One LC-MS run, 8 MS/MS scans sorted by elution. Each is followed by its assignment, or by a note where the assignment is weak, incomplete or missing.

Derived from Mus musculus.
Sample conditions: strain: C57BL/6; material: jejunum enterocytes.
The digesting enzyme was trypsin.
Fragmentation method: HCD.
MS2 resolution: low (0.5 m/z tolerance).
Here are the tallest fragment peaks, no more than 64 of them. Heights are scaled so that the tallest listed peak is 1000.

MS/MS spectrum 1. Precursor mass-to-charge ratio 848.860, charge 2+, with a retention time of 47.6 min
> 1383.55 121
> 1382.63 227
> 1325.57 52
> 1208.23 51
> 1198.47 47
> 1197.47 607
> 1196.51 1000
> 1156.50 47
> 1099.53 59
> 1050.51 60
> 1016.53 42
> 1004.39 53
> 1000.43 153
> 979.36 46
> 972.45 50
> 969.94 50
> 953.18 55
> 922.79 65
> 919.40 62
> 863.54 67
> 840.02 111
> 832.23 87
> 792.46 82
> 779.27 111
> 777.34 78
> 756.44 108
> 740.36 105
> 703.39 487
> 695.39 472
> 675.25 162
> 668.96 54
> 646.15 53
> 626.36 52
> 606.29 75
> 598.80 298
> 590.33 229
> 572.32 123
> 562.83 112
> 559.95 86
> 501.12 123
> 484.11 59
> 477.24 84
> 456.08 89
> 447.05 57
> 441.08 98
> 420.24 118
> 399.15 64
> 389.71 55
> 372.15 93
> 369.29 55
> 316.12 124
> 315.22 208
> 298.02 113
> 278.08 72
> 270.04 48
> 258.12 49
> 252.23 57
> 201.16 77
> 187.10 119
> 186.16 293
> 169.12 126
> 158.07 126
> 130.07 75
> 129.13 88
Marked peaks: nothing assigned
Peptide call: no peptide assigned
Precursor neutral mass: 1695.705 Da

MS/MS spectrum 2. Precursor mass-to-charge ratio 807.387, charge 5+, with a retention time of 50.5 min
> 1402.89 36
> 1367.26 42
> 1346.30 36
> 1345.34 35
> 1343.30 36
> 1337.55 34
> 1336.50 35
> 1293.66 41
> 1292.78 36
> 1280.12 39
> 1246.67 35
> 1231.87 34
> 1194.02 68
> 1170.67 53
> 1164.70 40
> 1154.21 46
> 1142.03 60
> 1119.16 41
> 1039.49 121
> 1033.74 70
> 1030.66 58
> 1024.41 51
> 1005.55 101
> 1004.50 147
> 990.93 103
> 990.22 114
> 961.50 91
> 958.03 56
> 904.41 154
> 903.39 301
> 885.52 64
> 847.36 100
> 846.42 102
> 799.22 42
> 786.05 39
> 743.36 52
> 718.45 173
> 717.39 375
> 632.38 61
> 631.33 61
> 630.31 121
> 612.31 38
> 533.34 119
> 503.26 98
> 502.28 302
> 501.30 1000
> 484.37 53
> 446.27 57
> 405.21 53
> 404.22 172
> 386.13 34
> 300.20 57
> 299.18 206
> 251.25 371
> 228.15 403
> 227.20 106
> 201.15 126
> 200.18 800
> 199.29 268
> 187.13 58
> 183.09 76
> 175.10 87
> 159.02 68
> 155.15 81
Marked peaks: nothing assigned
Peptide call: no peptide assigned
Precursor neutral mass: 4031.899 Da

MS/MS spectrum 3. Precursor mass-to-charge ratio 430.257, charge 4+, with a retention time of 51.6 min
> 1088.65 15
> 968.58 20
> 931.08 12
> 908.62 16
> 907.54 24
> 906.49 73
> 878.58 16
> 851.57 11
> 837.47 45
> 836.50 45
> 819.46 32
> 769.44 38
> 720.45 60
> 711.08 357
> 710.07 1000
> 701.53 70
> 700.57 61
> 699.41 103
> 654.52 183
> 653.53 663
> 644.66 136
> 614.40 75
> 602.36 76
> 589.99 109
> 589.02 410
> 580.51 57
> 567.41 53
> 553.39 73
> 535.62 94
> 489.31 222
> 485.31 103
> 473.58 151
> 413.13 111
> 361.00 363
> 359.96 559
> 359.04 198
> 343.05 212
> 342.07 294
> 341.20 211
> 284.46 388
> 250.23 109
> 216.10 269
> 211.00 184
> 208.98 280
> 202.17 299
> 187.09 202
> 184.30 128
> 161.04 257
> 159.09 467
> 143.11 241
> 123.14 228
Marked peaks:
* 489.31 = y4+
* 602.36 = y5+
* 699.41 = y6+
* 836.50 = y7+
* 553.39 = y9++
* 589.02 = y10++
* 653.53 = y11++
* 710.07 = y12++
* 413.13 = b4+
* 819.46 = y7-NH3+
* 700.57 = y6+ iso1
Peptide call: ISVLEALRHPIQVSR
Confidence: very strong
Modifications: none
Monoisotopic mass: 1716.9999 Da
Precursor neutral mass: 1716.999 Da

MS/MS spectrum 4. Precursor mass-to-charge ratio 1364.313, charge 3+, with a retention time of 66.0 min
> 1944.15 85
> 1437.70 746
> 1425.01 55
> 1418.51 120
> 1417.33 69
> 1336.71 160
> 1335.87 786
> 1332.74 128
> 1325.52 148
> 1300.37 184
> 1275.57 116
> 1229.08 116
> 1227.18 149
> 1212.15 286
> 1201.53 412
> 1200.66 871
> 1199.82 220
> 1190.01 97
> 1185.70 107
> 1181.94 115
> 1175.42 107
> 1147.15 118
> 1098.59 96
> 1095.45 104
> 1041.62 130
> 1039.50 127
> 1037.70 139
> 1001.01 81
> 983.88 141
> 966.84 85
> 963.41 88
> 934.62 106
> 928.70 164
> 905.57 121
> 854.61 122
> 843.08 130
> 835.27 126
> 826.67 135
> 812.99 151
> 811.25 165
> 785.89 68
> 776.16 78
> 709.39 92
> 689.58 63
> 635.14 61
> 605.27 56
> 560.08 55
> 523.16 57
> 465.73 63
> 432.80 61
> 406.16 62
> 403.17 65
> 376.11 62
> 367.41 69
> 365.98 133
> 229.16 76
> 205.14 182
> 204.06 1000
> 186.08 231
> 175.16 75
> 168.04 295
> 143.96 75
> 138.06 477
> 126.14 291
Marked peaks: nothing assigned
Peptide call: unassigned
Precursor neutral mass: 4089.917 Da

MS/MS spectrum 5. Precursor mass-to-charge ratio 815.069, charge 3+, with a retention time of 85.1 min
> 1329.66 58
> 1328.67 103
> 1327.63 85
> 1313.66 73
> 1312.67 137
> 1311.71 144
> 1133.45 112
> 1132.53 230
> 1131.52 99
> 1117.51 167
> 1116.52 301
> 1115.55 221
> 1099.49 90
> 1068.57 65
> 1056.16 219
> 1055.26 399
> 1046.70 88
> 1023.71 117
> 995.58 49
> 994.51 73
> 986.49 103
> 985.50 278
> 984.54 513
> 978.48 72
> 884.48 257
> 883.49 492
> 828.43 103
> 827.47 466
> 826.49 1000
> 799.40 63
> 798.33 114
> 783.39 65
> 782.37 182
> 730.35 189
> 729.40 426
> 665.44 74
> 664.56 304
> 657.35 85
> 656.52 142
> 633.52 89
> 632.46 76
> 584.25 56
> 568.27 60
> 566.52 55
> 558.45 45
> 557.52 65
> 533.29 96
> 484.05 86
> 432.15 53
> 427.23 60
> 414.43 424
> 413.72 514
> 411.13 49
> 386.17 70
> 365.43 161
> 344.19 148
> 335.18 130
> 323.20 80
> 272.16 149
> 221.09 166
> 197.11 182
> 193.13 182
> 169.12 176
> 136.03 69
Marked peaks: nothing assigned
Peptide call: no peptide assigned
Precursor neutral mass: 2442.185 Da

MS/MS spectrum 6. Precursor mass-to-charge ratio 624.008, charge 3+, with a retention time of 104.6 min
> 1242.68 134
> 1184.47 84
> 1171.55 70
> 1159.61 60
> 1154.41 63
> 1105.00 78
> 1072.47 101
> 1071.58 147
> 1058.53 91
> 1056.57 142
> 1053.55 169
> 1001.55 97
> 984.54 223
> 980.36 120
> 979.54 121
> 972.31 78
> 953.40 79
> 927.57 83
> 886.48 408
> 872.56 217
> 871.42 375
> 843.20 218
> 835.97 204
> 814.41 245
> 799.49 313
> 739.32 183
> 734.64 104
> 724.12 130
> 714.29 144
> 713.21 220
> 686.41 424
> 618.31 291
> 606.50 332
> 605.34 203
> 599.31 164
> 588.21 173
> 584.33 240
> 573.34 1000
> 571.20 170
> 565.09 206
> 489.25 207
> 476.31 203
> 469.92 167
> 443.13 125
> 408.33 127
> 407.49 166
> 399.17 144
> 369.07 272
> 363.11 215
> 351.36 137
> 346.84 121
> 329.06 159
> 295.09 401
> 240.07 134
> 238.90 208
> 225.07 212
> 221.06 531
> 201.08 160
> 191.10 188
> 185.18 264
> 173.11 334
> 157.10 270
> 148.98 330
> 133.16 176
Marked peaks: nothing assigned
Peptide call: no peptide assigned
Precursor neutral mass: 1869.002 Da

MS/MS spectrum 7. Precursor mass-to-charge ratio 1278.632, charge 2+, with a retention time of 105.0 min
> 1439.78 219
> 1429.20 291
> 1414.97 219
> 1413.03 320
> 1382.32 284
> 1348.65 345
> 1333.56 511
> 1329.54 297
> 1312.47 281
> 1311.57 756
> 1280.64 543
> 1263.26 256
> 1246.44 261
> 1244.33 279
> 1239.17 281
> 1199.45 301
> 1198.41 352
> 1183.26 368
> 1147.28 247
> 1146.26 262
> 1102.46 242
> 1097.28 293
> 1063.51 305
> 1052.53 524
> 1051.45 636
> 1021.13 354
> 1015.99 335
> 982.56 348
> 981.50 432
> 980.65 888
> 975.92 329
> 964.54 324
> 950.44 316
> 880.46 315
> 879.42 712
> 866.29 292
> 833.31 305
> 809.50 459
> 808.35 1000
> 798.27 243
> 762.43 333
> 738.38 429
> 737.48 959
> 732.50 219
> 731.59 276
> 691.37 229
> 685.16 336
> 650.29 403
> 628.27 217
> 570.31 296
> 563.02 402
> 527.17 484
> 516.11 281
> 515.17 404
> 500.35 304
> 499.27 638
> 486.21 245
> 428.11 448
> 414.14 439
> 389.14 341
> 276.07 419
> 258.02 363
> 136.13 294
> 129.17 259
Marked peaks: nothing assigned
Peptide call: unknown
Precursor neutral mass: 2555.249 Da

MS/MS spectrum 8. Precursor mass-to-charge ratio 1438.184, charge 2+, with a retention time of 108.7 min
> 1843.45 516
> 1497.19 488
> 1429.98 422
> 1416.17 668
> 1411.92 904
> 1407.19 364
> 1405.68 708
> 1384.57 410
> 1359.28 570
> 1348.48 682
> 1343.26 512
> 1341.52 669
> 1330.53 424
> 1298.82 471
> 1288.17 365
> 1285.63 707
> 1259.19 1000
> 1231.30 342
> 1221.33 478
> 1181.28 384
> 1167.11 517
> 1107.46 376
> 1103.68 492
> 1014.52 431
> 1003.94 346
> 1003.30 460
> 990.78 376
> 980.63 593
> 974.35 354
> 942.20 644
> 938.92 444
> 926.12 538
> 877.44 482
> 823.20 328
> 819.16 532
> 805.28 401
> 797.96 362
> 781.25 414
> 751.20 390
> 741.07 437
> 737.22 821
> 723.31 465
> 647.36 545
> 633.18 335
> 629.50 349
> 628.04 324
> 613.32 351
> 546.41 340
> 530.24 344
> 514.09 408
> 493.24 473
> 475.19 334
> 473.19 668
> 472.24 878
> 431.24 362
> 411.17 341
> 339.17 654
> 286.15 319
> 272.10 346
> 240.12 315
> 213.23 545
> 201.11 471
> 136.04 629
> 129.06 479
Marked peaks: nothing assigned
Peptide call: none found
Precursor neutral mass: 2874.353 Da